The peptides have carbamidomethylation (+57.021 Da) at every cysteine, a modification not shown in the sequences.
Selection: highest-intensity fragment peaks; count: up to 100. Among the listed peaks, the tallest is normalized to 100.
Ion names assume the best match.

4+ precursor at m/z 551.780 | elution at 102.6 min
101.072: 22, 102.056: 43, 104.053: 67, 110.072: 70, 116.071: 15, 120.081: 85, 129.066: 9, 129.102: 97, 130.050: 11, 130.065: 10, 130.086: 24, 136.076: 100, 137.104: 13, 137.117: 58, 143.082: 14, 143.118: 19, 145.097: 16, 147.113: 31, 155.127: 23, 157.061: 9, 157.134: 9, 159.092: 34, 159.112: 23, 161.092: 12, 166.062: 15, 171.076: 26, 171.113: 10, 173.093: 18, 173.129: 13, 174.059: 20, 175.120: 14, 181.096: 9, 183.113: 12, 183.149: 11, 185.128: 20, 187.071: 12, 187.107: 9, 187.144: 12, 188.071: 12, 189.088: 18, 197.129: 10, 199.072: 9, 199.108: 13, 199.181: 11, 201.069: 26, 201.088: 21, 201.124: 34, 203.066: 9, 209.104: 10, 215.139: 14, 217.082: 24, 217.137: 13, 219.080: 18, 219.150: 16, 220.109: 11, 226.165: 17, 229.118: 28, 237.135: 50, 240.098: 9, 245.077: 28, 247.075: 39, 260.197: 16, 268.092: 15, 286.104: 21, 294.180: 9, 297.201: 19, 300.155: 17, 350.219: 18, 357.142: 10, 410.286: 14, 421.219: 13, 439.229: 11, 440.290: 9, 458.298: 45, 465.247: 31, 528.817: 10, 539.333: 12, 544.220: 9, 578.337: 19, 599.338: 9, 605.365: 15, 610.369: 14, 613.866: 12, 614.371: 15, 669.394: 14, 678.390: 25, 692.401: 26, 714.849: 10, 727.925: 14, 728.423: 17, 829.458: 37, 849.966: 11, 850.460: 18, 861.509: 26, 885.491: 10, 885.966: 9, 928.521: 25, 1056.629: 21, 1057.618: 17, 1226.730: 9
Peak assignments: 147.113 [y1], 260.197 [y2], 458.298 [y4], 605.365 [y5], 692.401 [y6], 829.458 [y7], 928.521 [y8], 1056.629 [y9], 528.817 [y9++], 1226.730 [y11], 613.866 [y11++], 678.390 [y12++], 727.925 [y13++], 849.966 [y15++], 247.075 [b2], 129.102 [y1-H2O], 130.086 [y1-NH3], 440.290 [y4-H2O], 294.180 [y5-H2O++], 219.080 [a2], 300.155 [int VEA], 102.056 [immonium E], 104.053 [immonium M], 110.072 [immonium H], 120.081 [immonium F], 614.371 [y11++ isotope], 728.423 [y13++ isotope], 850.460 [y15++ isotope]
Candidates, best first: {"MDSTAN(+0.98)EVEAVKVHSFPTLK": 0.98}
PTMs: deamidation on N6
Calculated mass: 2203.0831 Da
From protein: Protein disulfide-isomerase (P4HB, P07237)
Protein's organism: Homo sapiens
Neutral mass: 2203.091 Da
Residues the ladder does not order: M1-D2, S3-A5, N6-E7, A10-V11, P17-T18

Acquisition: Derived from Homo sapiens. Experimental condition: material: breast tumour tissue (FFPE) spiked with super-SILAC mix. Enzyme: trypsin. Peptides were fragmented with HCD.